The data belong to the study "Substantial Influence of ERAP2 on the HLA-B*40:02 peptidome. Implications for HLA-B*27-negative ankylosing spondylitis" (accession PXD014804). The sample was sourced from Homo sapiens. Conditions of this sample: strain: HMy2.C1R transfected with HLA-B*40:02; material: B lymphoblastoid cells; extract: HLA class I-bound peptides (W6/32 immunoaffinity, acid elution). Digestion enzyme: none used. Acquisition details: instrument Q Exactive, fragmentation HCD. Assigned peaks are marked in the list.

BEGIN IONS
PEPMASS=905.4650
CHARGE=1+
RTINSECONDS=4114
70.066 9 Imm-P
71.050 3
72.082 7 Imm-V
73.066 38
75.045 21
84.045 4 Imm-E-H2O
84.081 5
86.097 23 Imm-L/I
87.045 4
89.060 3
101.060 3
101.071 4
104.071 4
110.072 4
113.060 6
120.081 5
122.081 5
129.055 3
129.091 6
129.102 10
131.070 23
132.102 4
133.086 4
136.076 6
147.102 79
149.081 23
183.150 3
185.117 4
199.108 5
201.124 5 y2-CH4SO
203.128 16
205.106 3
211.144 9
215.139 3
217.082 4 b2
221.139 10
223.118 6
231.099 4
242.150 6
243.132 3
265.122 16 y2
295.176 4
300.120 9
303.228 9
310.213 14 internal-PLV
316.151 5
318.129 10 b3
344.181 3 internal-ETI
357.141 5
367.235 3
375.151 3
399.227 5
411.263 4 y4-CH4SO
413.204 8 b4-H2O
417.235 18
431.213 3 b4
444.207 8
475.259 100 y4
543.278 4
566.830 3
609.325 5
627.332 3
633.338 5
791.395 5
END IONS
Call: SETIPLVM(+15.99)
Estimated probability: 0.99
PTMs: oxidation on M8
Calculated monoisotopic mass: 904.4576 Da
Error: +0.2 ppm
Matched intensity: 33%
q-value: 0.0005
Measured neutral mass: 904.458 Da
Order not fixed by the main ion series: S1-E2, P5-L6, V7-M8